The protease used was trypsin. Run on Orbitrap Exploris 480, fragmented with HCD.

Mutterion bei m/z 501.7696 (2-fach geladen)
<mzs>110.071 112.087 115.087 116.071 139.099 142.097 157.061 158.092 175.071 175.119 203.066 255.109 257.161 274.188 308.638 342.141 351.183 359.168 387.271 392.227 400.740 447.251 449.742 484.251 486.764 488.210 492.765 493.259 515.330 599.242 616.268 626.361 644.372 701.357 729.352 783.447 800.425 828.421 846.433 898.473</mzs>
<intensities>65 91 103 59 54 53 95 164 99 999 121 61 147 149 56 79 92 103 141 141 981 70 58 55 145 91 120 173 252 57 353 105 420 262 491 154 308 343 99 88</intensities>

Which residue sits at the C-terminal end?
R (arginine).

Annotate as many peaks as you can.
112.087 is Imm-R-NH3, 158.092 is y1-NH3, 175.071 is a2, 175.119 is y1, 203.066 is b2, 257.161 is y2-NH3, 274.188 is y2, 308.638 is b5^2, 342.141 is b3-NH3, 359.168 is b3, 387.271 is y3, 392.227 is y6-NH3^2, 400.740 is y6^2, 449.742 is y7-NH3^2, 488.210 is b4, 492.765 is precursor-H2O^2, 493.259 is precursor-NH3^2, 515.330 is y4, 599.242 is b5-NH3, 616.268 is b5, 626.361 is y5-H2O, 644.372 is y5, 701.357 is a6, 729.352 is b6, 783.447 is y6-NH3, 800.425 is a7, 828.421 is b7, 898.473 is y7-NH3

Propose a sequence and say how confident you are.
SDREQIVR
How sure: 99%